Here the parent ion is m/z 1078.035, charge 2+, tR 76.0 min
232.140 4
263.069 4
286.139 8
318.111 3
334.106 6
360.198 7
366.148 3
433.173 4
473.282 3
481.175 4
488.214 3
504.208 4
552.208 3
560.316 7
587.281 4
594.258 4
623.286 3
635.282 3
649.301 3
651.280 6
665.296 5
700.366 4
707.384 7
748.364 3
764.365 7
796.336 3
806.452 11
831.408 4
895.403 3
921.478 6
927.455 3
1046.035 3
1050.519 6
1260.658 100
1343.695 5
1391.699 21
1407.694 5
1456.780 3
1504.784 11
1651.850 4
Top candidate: AVDM[Oxidation]AFLMPIEDVFSIQGR
Est. probability: 99%
Formula: C96H151N23O29S2
Share of listed intensity explained: 85%
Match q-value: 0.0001
Observed mass: 2154.055 Da
Annotated peaks:
  232.140 y2
  263.069 DM[Oxidation] internal
  286.139 b3
  334.106 DM[Oxidation]A internal
  360.198 y3
  366.148 M[Oxidation]AF internal
  433.173 b4
  473.282 y4
  481.175 DM[Oxidation]AF internal
  504.208 b5
  560.316 y5
  587.281 b6-CH4SO
  623.286 a6
  651.280 b6
  700.366 b7-CH4SO
  707.384 y6
  764.365 b7
  806.452 y7
  831.408 b8-CH4SO
  895.403 b8
  921.478 y8
  1046.035 precursor-CH4SO++
  1050.519 y9
  1260.658 y11
  1391.699 y12
  1504.784 y13
  1651.850 y14

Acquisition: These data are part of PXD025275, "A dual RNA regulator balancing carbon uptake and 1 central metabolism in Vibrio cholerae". The origin of the sample is Vibrio cholerae O1 biovar El Tor str. N16961. Recorded for this sample: material: cell lysate immunoprecipitate; genotype: wild type with empty vector control; treatment: anti-FLAG pull-down; medium: LB; time: mid-log phase. Digestion protease: trypsin. Fragment spectra were generated by HCD and measured on Q Exactive Plus.